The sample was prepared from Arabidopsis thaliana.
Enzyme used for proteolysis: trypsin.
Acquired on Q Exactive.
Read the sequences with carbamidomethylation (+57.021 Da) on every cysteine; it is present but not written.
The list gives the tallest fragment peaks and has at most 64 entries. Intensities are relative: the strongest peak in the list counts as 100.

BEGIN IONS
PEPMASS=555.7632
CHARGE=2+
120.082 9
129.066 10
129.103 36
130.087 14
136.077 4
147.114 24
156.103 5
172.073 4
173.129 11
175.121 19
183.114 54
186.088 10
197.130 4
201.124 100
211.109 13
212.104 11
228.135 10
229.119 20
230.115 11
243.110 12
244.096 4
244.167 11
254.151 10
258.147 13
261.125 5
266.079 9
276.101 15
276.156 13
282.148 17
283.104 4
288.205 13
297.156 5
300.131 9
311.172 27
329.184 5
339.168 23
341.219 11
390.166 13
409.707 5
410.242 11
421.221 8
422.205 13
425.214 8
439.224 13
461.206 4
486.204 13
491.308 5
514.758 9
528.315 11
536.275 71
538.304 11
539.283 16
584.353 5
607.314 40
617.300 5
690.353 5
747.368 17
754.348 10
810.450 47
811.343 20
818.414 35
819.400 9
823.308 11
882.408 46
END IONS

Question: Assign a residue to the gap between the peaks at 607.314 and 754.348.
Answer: The spacing comes out at 147.034. That corresponds to methionine (M) with oxidation, residue mass 147.035.

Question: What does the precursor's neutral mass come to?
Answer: Neutral mass = 2 × (m/z − 1.00728) = 1109.512 Da.

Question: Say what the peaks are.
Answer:
147.114  y1 +K
276.156  y2 +E
439.224  y3 +Y
536.275  y4 +P
607.314  y5 +A
754.348  y6 +M[+15.9949]
882.408  y8 +AG
229.119  b2 +EV
129.103  y1-H2O
130.087  y1-NH3
258.147  y2-H2O
690.353  y6-CH4SO
747.368  y7-CH4SO
818.414  y8-CH4SO
211.109  b2-H2O
282.148  b3-H2O
339.168  b4-H2O
486.204  b5-H2O
201.124  a2
129.066  AG internal
228.135  VAG internal
261.125  PY internal
276.101  AGM[+15.9949] internal
390.166  PYE internal
461.206  APYE internal
136.077  Y immonium

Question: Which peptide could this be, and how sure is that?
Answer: EVAGM[+15.9949]APYEK - very strong

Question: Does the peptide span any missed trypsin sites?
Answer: Zero missed sites.

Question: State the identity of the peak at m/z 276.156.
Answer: The signal at m/z 276.156 is annotated y2: the last 2 residues (EK), charge 1+.

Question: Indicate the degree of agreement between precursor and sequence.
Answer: Since the calculated m/z is 555.7604, the error works out to +5.0 ppm.